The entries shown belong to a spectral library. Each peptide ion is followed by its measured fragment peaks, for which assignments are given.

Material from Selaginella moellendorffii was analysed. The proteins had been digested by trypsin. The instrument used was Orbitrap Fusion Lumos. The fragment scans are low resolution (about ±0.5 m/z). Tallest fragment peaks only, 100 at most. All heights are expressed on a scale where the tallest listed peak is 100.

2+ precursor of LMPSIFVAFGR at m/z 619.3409
(217.24, 2)
(245.32, 2) = b2
(379.38, 2)
(450.44, 2)
(488.53, 1)
(497.57, 100) = y9 2+
(498.81, 2)
(524.48, 1)
(542.48, 2) = b5
(544.81, 2)
(549.52, 1)
(561.49, 2)
(562.86, 1)
(567.81, 2)
(597.21, 1)
(598.38, 2)
(600.28, 1)
(601.54, 3)
(605.19, 1)
(607.05, 3)
(607.84, 1)
(608.60, 2)
(609.82, 4)
(610.63, 8) = precursor-H2O 2+
(675.04, 1)
(689.45, 2)
(690.47, 1)
(696.52, 5) = y6
(697.63, 2) = y6 13C
(707.81, 8)
(708.50, 1)
(731.14, 2)
(756.76, 5)
(757.61, 2)
(760.91, 1)
(771.51, 1)
(788.71, 2) = b7
(797.31, 2)
(798.23, 1)
(804.03, 1)
(804.88, 3)
(805.86, 1)
(809.66, 1)
(859.62, 3) = b8
(860.60, 1) = b8 13C
(866.91, 1)
(993.78, 34) = y9
(994.79, 14) = y9 13C
(1006.89, 2)
(1008.73, 2)
Match confidence: 99%

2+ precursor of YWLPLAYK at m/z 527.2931
(191.15, 3)
(261.21, 1)
(322.23, 15) = a2
(323.29, 3)
(327.32, 1)
(331.89, 2)
(346.27, 2)
(349.60, 1)
(350.25, 43) = b2
(351.21, 7) = b2 13C
(381.35, 1)
(396.49, 3)
(418.48, 1)
(426.46, 1)
(445.68, 2)
(454.37, 2)
(463.34, 15) = b3
(464.47, 3) = b3 13C
(484.61, 1)
(486.51, 2)
(487.53, 1)
(489.23, 1)
(495.60, 1)
(496.56, 2)
(498.06, 1)
(500.50, 1)
(503.83, 1)
(505.70, 1)
(506.65, 3)
(508.53, 2)
(509.50, 3)
(510.66, 1)
(512.61, 2)
(513.33, 4)
(514.25, 3)
(515.26, 5)
(516.20, 3)
(517.64, 10)
(518.54, 11) = precursor-H2O 2+
(519.30, 2)
(520.06, 12)
(521.06, 2)
(540.62, 1)
(565.62, 2)
(567.49, 2)
(583.42, 1)
(589.80, 3)
(591.48, 44) = y5
(592.45, 12) = y5 13C
(593.34, 1)
(599.64, 3)
(600.96, 1)
(604.01, 1)
(605.00, 1)
(611.63, 1)
(612.92, 1)
(618.33, 5)
(619.37, 1)
(627.93, 2)
(632.90, 4)
(638.75, 1)
(643.69, 1)
(645.63, 2)
(648.02, 2)
(650.62, 1)
(653.70, 1)
(655.60, 1)
(658.22, 1)
(659.71, 1)
(660.46, 1)
(664.85, 1)
(666.68, 1)
(675.61, 1)
(677.17, 1)
(678.94, 1)
(680.36, 1)
(684.57, 1)
(689.38, 6)
(690.24, 2)
(693.66, 2)
(694.47, 1)
(696.52, 2)
(697.73, 2)
(698.71, 5)
(699.62, 2)
(702.90, 1)
(703.96, 7)
(704.64, 100) = y6
(705.64, 33) = y6 13C
(706.69, 1)
(733.44, 1)
(744.62, 2)
(791.69, 4)
(792.65, 5)
(793.59, 3)
(794.73, 1)
(868.70, 4)
(869.78, 4)
(890.67, 5) = y7
(891.74, 4)
Match confidence: 85%

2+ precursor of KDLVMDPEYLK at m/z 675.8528
(244.23, 4)
(334.22, 5)
(357.25, 3)
(423.50, 5) = y3
(438.49, 2) = b4-H2O
(450.43, 3)
(456.43, 6) = b4
(508.65, 10)
(509.53, 3)
(511.45, 2)
(524.52, 3)
(537.38, 4)
(546.13, 4)
(558.16, 6)
(559.37, 3)
(565.83, 2)
(566.59, 3)
(574.52, 4)
(582.57, 5)
(587.52, 6) = b5
(593.70, 3)
(597.61, 5)
(599.30, 3)
(611.35, 2)
(626.36, 4)
(627.30, 3)
(630.56, 4)
(631.63, 3)
(641.31, 3)
(647.83, 3)
(648.78, 4)
(649.55, 100) = y5
(650.45, 28) = y5 13C
(651.43, 2)
(654.15, 4)
(655.13, 2)
(656.31, 4)
(657.37, 8)
(658.28, 9)
(659.50, 2)
(662.95, 4)
(663.69, 9)
(664.69, 5)
(666.17, 9)
(667.29, 25) = precursor-H2O 2+
(668.11, 5)
(684.64, 5) = b6-H2O
(685.48, 4)
(689.27, 4)
(702.54, 73) = b6
(703.50, 17) = b6 13C
(745.70, 7)
(746.64, 5)
(747.60, 3)
(751.65, 4)
(758.72, 3)
(764.61, 17) = y6
(765.51, 4) = y6 13C
(780.92, 5)
(781.76, 9)
(794.11, 2)
(802.16, 6)
(803.16, 4)
(812.60, 3)
(816.82, 8)
(817.92, 2)
(825.51, 2)
(828.87, 5)
(831.21, 2)
(836.72, 8)
(837.64, 4)
(845.84, 52)
(846.74, 21)
(847.76, 3)
(859.96, 4)
(860.77, 6)
(862.65, 6)
(895.67, 52) = y7
(896.66, 20) = y7 13C
(911.67, 3) = b8-NH3
(912.92, 2)
(928.69, 14) = b8
(929.77, 5) = b8 13C
(938.99, 2)
(939.97, 3)
(944.13, 3)
(991.69, 3)
(994.69, 17) = y8
(995.65, 8) = y8 13C
(1001.80, 9)
(1048.90, 2)
(1049.86, 2)
(1091.75, 9) = b9
(1092.69, 5) = b9 13C
(1107.76, 21) = y9
(1108.78, 8) = y9 13C
(1204.87, 13) = b10
(1205.83, 7)
(1222.85, 38) = y10
(1223.85, 16) = y10 13C
Match confidence: 99%

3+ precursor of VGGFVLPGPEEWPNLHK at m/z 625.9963
(214.29, 1)
(262.29, 1)
(304.38, 1)
(333.41, 7) = a4
(334.39, 1)
(361.36, 9) = b4
(362.49, 1) = b4 13C
(415.45, 2)
(417.46, 1)
(432.48, 5) = a5
(433.48, 1)
(460.50, 9) = b5
(461.49, 2) = b5 13C
(474.51, 6)
(475.59, 1)
(528.55, 2)
(545.62, 5) = a6
(546.67, 1)
(555.57, 1)
(573.55, 17) = b6
(574.55, 6) = b6 13C
(575.66, 2)
(594.64, 1)
(595.54, 2)
(604.04, 3) = y10 2+
(604.66, 2)
(608.59, 5) = y5
(609.79, 2)
(614.37, 1)
(616.75, 2)
(643.75, 4)
(644.79, 2)
(651.84, 1)
(652.57, 79) = y11 2+
(653.19, 50)
(696.50, 1)
(700.32, 3)
(709.40, 100)
(714.81, 2)
(724.53, 2)
(734.73, 5)
(735.39, 3)
(745.30, 7)
(746.27, 2)
(757.37, 1)
(758.92, 88)
(772.85, 2)
(791.73, 1)
(794.70, 3) = y6
(823.49, 8)
(824.40, 3)
(832.35, 12) = y14 2+
(833.16, 2)
(860.02, 1)
(860.92, 46) = y15 2+
(861.74, 6)
(864.90, 1)
(865.85, 3) = b16 2+
(889.16, 20) = y16 2+
(889.79, 30)
(894.47, 1)
(984.69, 1)
(1082.79, 1)
(1303.92, 2) = y11
(1304.92, 1) = y11 13C
Match confidence: 99%

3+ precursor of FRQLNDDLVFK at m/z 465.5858
(259.22, 37)
(272.27, 12)
(283.29, 10)
(294.18, 25)
(300.24, 19)
(307.90, 16)
(316.38, 22)
(321.99, 22)
(330.36, 67) = b5 2+
(379.06, 12)
(385.43, 10)
(387.93, 54) = b6 2+
(393.34, 83) = y3
(394.37, 17) = y3 13C
(403.38, 14)
(413.08, 44)
(416.40, 11)
(422.09, 10)
(425.77, 18)
(426.59, 11)
(427.78, 20)
(432.36, 31) = b3
(433.48, 14)
(435.52, 10)
(436.63, 28)
(437.40, 17)
(438.45, 10)
(440.57, 12)
(444.59, 17)
(445.28, 42) = b7 2+
(446.00, 27)
(447.48, 64)
(448.22, 22)
(449.30, 19)
(450.28, 25)
(451.05, 32)
(452.49, 10)
(454.05, 98)
(455.14, 18)
(456.21, 100)
(456.99, 60)
(457.87, 11)
(459.23, 30)
(470.68, 12)
(475.90, 10)
(479.23, 20)
(487.80, 11)
(493.22, 26)
(493.94, 13)
(498.51, 12)
(501.98, 38) = b8 2+
(506.46, 63) = y4
(507.52, 16) = y4 13C
(525.41, 17)
(532.45, 10)
(537.69, 14)
(540.50, 10)
(542.79, 16)
(543.45, 16)
(545.46, 35) = b4
(546.43, 19)
(547.30, 11)
(551.37, 15) = b9 2+
(552.23, 24)
(567.28, 16)
(568.45, 14)
(569.46, 10)
(576.79, 22)
(577.59, 11)
(590.71, 18)
(591.63, 19)
(592.64, 10)
(595.45, 10)
(603.14, 11)
(606.59, 10)
(611.68, 11)
(616.63, 17)
(620.48, 30)
(621.48, 53) = y5
(622.48, 23) = y5 13C
(624.74, 16)
(629.58, 19)
(630.51, 24)
(631.47, 11)
(637.76, 12)
(659.58, 13)
(660.62, 11)
(685.69, 11)
(704.64, 12)
(710.62, 18)
(711.56, 30)
(712.57, 15)
(736.56, 97) = y6
(737.57, 43) = y6 13C
(783.64, 11)
(824.74, 14)
(833.61, 9)
(850.63, 28) = y7
(851.58, 15) = y7 13C
(872.66, 11)
Match confidence: 99%